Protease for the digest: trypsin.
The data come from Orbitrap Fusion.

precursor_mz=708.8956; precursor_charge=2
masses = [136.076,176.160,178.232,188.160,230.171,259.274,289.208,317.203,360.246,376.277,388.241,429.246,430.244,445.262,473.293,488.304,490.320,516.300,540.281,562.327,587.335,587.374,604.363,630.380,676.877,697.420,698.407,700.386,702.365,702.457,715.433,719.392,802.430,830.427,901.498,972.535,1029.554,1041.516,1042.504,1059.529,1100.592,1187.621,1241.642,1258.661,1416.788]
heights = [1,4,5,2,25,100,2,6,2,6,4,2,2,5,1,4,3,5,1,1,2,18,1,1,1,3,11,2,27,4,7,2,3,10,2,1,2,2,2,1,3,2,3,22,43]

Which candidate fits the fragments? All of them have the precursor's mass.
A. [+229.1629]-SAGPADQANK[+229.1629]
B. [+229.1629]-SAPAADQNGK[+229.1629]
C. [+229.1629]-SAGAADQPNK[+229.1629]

It's C: [+229.1629]-SAGAADQPNK[+229.1629]. Matching b and y ions: 9 for A, 6 for B and 16 for C.

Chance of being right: 99%
Explained peaks: 230.171 [whole tag]; 289.208 [a1]; 317.203 [b1]; 360.246 [a2]; 376.277 [y1]; 388.241 [b2]; 445.262 [b3]; 473.293 [y2-NH3]; 488.304 [a4]; 490.320 [y2]; 516.300 [b4]; 587.335 [b5]; 587.374 [y3]; 697.420 [y4-H2O]; 698.407 [y4-NH3]; 700.386 [precursor-NH3++]; 702.365 [b6]; 715.433 [y4]; 802.430 [a7]; 830.427 [b7]; 901.498 [y6]; 972.535 [y7]; 1029.554 [y8]; 1041.516 [b9]; 1100.592 [y9]; 1416.788 [precursor]